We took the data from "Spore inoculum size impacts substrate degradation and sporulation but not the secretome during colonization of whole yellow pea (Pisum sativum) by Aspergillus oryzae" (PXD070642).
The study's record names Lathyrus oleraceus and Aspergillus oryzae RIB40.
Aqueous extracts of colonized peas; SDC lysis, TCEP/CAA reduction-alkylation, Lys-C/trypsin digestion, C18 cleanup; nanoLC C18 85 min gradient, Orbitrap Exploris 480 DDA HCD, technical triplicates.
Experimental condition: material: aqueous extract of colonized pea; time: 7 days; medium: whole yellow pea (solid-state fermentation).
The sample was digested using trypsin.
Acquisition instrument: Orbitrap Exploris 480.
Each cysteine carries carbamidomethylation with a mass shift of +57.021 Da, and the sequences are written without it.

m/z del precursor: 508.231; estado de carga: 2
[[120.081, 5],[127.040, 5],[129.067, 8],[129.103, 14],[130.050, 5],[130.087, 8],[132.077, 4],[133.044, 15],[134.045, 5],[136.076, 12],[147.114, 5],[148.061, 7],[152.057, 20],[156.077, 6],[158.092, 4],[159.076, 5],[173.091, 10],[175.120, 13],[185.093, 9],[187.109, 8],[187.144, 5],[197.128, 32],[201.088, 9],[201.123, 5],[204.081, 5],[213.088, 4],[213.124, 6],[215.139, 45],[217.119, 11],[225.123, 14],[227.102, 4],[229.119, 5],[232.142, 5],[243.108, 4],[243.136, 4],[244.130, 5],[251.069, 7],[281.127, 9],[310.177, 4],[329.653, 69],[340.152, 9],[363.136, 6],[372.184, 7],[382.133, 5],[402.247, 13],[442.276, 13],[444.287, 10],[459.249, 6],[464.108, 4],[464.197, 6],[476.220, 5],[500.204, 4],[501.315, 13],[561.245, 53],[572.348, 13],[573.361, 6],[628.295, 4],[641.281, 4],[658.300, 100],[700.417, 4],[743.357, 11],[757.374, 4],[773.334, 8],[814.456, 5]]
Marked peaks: y_5 = 658.30, y_5^2 = 329.65, y_4 = 561.25, a_2 = 215.14, immonium C(cam) = 133.04, b_2-18 = 225.12, y_1 = 175.12, b_3-18 = 340.15, DP-28 internal = 185.09, y_4^2 = 281.13, y_6 = 773.33, y_3 = 464.20, ID-28 internal = 201.12, ID internal = 229.12, DP internal = 213.09, b_2 = 243.14, y_1-17 = 158.09, y_5-17 = 641.28
Proposed peptides:
1. EIDPPCER (confident, 99%)
Modified residues: only the fixed ones | Elemental formula: C41H66N12O16S | Monoisotopic mass: 1014.4440 Da | Backbone bonds with an ion: 5 of 7 | Protein: Eukaryotic translation initiation factor 2 subunit gamma (AO090023000817, Q2UGJ6) | Position in protein: 154-161 | Taxon: Aspergillus oryzae